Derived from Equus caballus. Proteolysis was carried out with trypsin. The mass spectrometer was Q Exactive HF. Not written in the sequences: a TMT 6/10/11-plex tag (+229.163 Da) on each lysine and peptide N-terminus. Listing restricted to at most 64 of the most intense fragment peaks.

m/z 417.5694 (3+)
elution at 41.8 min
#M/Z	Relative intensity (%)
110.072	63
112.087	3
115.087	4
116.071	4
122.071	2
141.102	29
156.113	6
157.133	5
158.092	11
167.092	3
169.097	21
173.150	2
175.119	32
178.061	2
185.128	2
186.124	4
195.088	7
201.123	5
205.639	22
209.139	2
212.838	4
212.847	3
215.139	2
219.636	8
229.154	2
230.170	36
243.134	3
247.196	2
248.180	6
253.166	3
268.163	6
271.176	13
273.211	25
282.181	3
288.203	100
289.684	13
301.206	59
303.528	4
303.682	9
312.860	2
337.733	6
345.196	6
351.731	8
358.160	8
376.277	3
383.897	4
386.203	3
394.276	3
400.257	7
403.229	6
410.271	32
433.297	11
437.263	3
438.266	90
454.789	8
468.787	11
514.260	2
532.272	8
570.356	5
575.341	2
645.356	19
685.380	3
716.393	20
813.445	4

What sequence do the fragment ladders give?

The neutral mass of the precursor (m/z 417.5694, 3+) is 1249.686 Da.

From the C-terminus, the y series, with water plus one proton (19.018) as its origin:
y1 175.119: +156.101 = R
y2 288.203: +113.084 = L/I
y3 403.229: +115.026 = D
y4 532.272: +129.043 = E
y5 645.356: +113.084 = L/I
y6 716.393: +71.037 = A
y7 813.445: +97.052 = P
Interval from the last y ion to the full peptide (MH+): 437.25 = a gap that may be A + H, after taking off the terminal +229.16 (this step gives no order)

b ions in order from the N-terminus, measured from a proton (1.007):
b1 301.206: +300.199 = A with the terminal +229.16
b2 438.266: +137.060 = H

For the matched peptide, AHPALEDLR, the calculated mass is 1249.698 Da. Note that the steps do not separate L from I.

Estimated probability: 99%
Peak identities: 110.072 = imm H; 112.087 = imm R-NH3; 141.102 = internal PA-CO; 157.133 = internal AL-CO; 158.092 = y1-NH3; 169.097 = internal PA; 175.119 = y1; 185.128 = internal AL; 215.139 = internal LE-CO; 219.636 = b2++; 230.170 = tag ion; 243.134 = internal LE; 268.163 = b3++; 271.176 = y2-NH3; 273.211 = a1; 282.181 = internal PAL; 288.203 = y2; 301.206 = b1; 303.682 = b4++; 358.160 = internal LED; 386.203 = y3-NH3; 403.229 = y3; 410.271 = a2; 438.266 = b2; 514.260 = y4-H2O; 532.272 = y4; 645.356 = y5; 716.393 = y6; 813.445 = y7